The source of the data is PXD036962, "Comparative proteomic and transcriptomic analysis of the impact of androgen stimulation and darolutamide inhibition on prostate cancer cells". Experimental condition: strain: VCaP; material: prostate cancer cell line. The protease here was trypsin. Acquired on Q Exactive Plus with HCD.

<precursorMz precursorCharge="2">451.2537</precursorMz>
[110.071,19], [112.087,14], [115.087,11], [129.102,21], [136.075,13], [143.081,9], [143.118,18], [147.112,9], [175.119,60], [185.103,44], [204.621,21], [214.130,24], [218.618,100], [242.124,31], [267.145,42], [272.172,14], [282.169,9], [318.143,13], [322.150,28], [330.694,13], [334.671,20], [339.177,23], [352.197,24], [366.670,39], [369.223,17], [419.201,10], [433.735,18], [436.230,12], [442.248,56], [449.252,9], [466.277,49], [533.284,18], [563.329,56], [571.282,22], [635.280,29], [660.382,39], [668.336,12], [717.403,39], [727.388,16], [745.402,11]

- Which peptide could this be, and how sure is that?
  [+27.9949]-RGPPPPPR
Match confidence: strong, 90%

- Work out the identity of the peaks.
    175.119 y1
  272.172 y2
  369.223 y3
  466.277 y4
  563.329 y5
  282.169 y5 2+
  660.382 y6
  330.694 y6 2+
  717.403 y7
  185.103 b1
  242.124 b2
  339.177 b3
  436.230 b4
  218.618 b4 2+
  533.284 b5
  267.145 b5 2+
  727.388 b7
  352.197 y3-NH3
  449.252 y4-NH3
  322.150 b3-NH3
  419.201 b4-NH3
  214.130 a2
  442.248 precursor-H2O 2+
  112.087 imm(R-NH3)